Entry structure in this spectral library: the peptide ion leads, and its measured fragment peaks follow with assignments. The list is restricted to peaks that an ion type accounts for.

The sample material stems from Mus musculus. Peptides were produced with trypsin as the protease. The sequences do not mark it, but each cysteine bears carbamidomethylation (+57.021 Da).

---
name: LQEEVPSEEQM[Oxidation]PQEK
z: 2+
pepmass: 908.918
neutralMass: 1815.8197
peak_mz: [129.101, 225.123, 229.116, 241.080, 242.149, 258.108, 259.091, 276.155, 340.148, 354.165, 358.160, 369.138, 371.192, 387.149, 472.236, 483.205, 486.219, 500.234, 501.266, 571.305, 581.289, 599.306, 609.767, 648.296, 718.272, 776.358, 905.394, 1121.468, 1154.530, 1200.506, 1218.528, 1317.599]
intensity: [3, 10, 4, 6, 47, 9, 14, 3, 6, 4, 16, 4, 20, 15, 4, 6, 7, 27, 32, 6, 3, 7, 10, 6, 8, 5, 5, 5, 70, 6, 100, 9]
assignment: ["y1-H2O", "b2-NH3", "int. EV", "int. EE-H2O", "b2", "int. QE", "int. EE", "y2", "int. EEV-H2O", "b3-NH3", "int. EEV", "int. QEE-H2O", "b3", "int. QEE", "a4", "b4-NH3", "int. QEEV", "b4", "y4", "a5", "b5-H2O", "b5", "y10²⁺", "y5", "int. PSEEQM[Oxidation]", "y6", "y7", "y9", "y10-CH4SO", "y10-H2O", "y10", "y11"]
How sure: firm

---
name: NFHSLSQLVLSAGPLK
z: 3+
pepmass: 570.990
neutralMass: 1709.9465
peak_mz: [101.071, 110.071, 120.081, 127.087, 129.102, 130.086, 147.113, 155.081, 173.129, 185.164, 201.122, 213.159, 216.097, 225.098, 226.119, 260.196, 357.250, 381.168, 398.687, 399.181, 407.695, 414.270, 425.214, 455.229, 455.723, 464.237, 468.198, 485.307, 486.210, 581.281, 599.290, 667.416, 668.313, 685.425, 784.492, 786.390, 796.373, 814.385, 897.575, 899.473, 909.461, 910.438, 927.468, 1026.526]
intensity: [11, 19, 29, 4, 17, 5, 13, 7, 4, 15, 6, 6, 8, 4, 6, 4, 26, 4, 11, 18, 5, 36, 3, 4, 4, 7, 4, 27, 11, 14, 13, 6, 14, 100, 34, 4, 28, 46, 11, 6, 4, 8, 37, 7]
assignment: ["immonium Q", "immonium H", "immonium F", "int. GP-CO", "y1-H2O", "y1-NH3", "y1", "int. GP", "int. SL-CO", "int. LV-CO", "int. SL", "int. LV", "int. SQ", "int. HS", "int. AGP", "y2", "y3", "b3-H2O", "b7-H2O²⁺", "b3", "b7²⁺", "y4", "int. HSLS", "b8-H2O²⁺", "b8-NH3²⁺", "b8²⁺", "b4-H2O", "y5", "b4", "b5-H2O", "b5", "y7-H2O", "b6-H2O", "y7", "y8", "a7", "b7-H2O", "b7", "y9", "a8", "b8-H2O", "b8-NH3", "b8", "b9"]
How sure: firm

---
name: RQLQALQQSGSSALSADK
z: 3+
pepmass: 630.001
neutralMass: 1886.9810
peak_mz: [101.071, 129.102, 130.086, 147.112, 242.151, 257.124, 262.140, 263.658, 285.166, 299.176, 333.175, 355.719, 398.250, 420.209, 483.780, 526.310, 533.299, 569.355, 580.779, 597.347, 604.331, 682.432, 691.365, 710.430, 778.384, 810.491, 835.412, 838.488, 904.436, 922.447, 966.550, 1032.493, 1033.476, 1050.517, 1161.543]
intensity: [29, 32, 11, 13, 10, 6, 8, 14, 5, 23, 12, 8, 10, 27, 5, 32, 17, 21, 10, 100, 11, 26, 16, 82, 13, 9, 40, 40, 9, 45, 6, 8, 13, 19, 9]
assignment: ["immonium Q", "y1-H2O", "y1-NH3", "y1", "int. QL", "int. QQ", "y2", "b4²⁺", "b2", "b5²⁺", "y3", "b6²⁺", "b3", "y4", "b8²⁺", "b4", "y5", "a5", "y12-H2O²⁺", "b5", "y6", "a6", "y7", "b6", "y8", "a7", "y9", "b7", "y10-H2O", "y10", "b8", "y11-H2O", "y11-NH3", "y11", "y12-NH3"]
How sure: firm

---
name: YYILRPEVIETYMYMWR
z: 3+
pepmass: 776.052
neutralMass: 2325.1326
peak_mz: [102.055, 104.053, 136.076, 159.091, 175.119, 199.180, 215.138, 227.101, 227.174, 243.133, 299.138, 326.172, 327.134, 361.196, 492.239, 655.301, 709.410, 786.341, 887.434, 935.491, 943.969, 949.403, 991.503, 1000.510, 1034.567, 1050.449, 1073.536, 1082.044, 1147.651, 1179.495, 1276.696, 1359.717]
intensity: [8, 7, 100, 15, 17, 6, 4, 5, 5, 4, 47, 7, 22, 6, 12, 31, 6, 37, 5, 19, 16, 23, 6, 45, 28, 23, 5, 10, 12, 15, 9, 6]
assignment: ["immonium E", "immonium M", "immonium Y", "immonium W", "y1", "int. IL-CO", "int. IE-CO", "int. PE", "int. IL", "int. IE", "a2", "int. PEV", "b2", "y2", "y3", "y4", "b5", "y5", "y13²⁺", "b7", "y14²⁺", "y6", "y15-H2O²⁺", "y15²⁺", "b8", "y7", "y16-NH3²⁺", "y16²⁺", "b9", "y8", "b10", "b11-H2O"]
How sure: firm